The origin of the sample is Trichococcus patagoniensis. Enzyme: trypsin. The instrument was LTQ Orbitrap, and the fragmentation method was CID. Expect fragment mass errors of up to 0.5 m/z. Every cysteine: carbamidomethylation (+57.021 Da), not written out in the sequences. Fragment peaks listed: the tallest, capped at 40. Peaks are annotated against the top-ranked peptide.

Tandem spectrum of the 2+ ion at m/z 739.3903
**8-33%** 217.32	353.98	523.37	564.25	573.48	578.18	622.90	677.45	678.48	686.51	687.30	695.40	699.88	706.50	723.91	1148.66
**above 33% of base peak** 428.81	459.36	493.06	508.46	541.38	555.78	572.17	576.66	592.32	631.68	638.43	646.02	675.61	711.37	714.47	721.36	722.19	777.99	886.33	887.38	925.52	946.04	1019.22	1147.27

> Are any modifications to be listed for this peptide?
None to report.

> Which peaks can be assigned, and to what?
y5 at 572.17, y7 at 886.33, b5 at 592.32, b6 at 777.99, b8 at 1019.22, b9 at 1147.27, a5 at 564.25

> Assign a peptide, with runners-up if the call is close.
YADEIWKIKPQS
P(correct): 99%

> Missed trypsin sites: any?
The sequence shows 1: after K7.